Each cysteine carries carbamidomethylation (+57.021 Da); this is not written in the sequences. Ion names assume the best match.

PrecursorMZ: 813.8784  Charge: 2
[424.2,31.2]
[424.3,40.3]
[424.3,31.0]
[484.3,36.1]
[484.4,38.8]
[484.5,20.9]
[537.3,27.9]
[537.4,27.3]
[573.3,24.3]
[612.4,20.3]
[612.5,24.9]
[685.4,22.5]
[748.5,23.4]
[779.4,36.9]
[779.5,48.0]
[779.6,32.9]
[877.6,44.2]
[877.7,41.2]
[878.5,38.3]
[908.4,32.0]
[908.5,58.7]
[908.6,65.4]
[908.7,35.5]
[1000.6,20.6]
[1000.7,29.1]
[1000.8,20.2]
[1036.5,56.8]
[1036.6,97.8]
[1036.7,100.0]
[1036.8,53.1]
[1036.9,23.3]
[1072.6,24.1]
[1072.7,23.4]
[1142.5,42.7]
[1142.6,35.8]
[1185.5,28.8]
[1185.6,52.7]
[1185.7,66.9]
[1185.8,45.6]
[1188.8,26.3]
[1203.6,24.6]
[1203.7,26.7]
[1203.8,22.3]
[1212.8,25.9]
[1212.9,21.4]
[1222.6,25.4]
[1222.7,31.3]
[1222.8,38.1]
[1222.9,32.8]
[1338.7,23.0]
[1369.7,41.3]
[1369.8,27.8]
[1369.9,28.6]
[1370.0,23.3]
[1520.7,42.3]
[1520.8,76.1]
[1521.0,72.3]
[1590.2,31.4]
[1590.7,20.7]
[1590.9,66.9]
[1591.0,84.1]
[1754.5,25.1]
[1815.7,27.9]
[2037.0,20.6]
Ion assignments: {"y3": 424.3, "y4": 537.3, "y6": 779.5, "y7": 908.6, "y8": 1036.7, "y9": 1222.8, "y10": 1369.7, "y10 2+": 685.4, "b9": 1203.7, "b4-H2O": 573.3, "b8-H2O": 1072.6, "b9-H2O": 1185.7, "a10": 1338.7}
Best hit: EQFWQENQIYNK
Confidence: 0.90
Elemental formula: C74H103N19O23; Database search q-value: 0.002; Source protein: Isoleucine--tRNA ligase (ileS, Q6MT28); Measured neutral mass: 1625.742 Da; Peptide ends: one end was not made by the enzyme; Order not shown by the fragments: E1-Q2, N7-Q8, Y10-K12

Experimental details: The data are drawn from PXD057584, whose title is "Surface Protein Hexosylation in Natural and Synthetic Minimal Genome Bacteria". The study's record names Mycoplasmoides genitalium G37 and Mycoplasma mycoides subsp. capri str. GM12. Sample details: strain: JCVI-Syn3A; material: membrane-enriched cell fraction; genotype: synthetic minimal genome; medium: SP4 medium with 3 mg/mL maltose; time: stationary phase; extract: trypsin/Lys-C digest, C18 cleanup. Protein cleavage by trypsin. The instrument in this experiment was LTQ Orbitrap Velos Pro. Fragment masses are of low resolution, good to about 0.5 m/z.